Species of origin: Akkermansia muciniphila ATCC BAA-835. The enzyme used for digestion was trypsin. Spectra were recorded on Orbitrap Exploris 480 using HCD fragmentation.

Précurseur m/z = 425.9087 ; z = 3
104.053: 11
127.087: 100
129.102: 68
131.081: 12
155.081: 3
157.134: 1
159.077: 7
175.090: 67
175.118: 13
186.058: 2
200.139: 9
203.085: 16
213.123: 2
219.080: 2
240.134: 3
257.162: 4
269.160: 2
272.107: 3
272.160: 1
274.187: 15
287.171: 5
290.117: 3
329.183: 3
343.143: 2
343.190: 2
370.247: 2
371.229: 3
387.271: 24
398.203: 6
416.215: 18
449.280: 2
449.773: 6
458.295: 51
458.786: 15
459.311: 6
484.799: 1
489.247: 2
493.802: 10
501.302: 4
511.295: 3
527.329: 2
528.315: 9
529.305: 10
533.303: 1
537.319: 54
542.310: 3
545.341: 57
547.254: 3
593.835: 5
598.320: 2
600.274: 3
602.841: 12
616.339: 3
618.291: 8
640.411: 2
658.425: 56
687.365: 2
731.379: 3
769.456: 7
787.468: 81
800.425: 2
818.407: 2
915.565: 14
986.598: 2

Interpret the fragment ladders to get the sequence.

Precursor m/z 425.9087 at 3+ works out to 1274.704 Da neutral mass.

y ions in order from the C-terminus, measured from water plus a proton (19.018):
y1 175.118: +156.100 = R
y2 274.187: +99.069 = V
y3 387.271: +113.084 = L/I
y5 545.341: +158.070 = a gap that fits A + S, or G + T (order open)
y6 658.425: +113.084 = L/I
y7 787.468: +129.043 = E
y8 915.565: +128.097 = K
y9 986.598: +71.033 = A
From the last y ion to the intact peptide (MH+): 289.11 = unidentified residues

b series, read from the N-terminus, beginning at a proton (1.007):
b2 203.085: +202.078 = a gap that fits A + M, or C + V, or D + S, or T + T (order open)
b3 290.117: +87.032 = S
b5 489.247: +199.130 = a gap that fits A + K (order open)
b6 618.291: +129.044 = E
b7 731.379: +113.088 = L/I
b8 818.407: +87.028 = S

Between the cleavages of b 818.407 and y 387.271, by the precursor mass: 71.04 = A

Result: (202.078 Da)SAKELSALVR, incomplete where a mass is shown. Any L could be I.

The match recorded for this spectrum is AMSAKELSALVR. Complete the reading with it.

- AM: calculated 202.078, observed 202.078
Its calculated mass is 1274.702 Da, and the precursor gives 1274.704.

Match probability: 99%
Interpreted peaks: 175.118 = y1; 274.187 = y2; 387.271 = y3; 545.341 = y5; 658.425 = y6; 787.468 = y7; 915.565 = y8; 986.598 = y9; 493.802 = y9++; 537.319 = y10++; 602.841 = y11++; 203.085 = b2; 290.117 = b3; 489.247 = b5; 618.291 = b6; 731.379 = b7; 818.407 = b8; 257.162 = y2-NH3; 370.247 = y3-NH3; 527.329 = y5-H2O; 528.315 = y5-NH3; 640.411 = y6-H2O; 769.456 = y7-H2O; 449.280 = y8-H2O++; 449.773 = y8-NH3++; 484.799 = y9-H2O++; 593.835 = y11-H2O++; 272.107 = b3-H2O; 343.143 = b4-H2O; 175.090 = a2; 131.081 = int SA-CO; 159.077 = int SA; 200.139 = int AK; 219.080 = int MS; 269.160 = int SAK-H2O; 272.160 = int LSA; 287.171 = int SAK; 329.183 = int AKE; 371.229 = int KEL; 416.215 = int SAKE; 104.053 = immonium M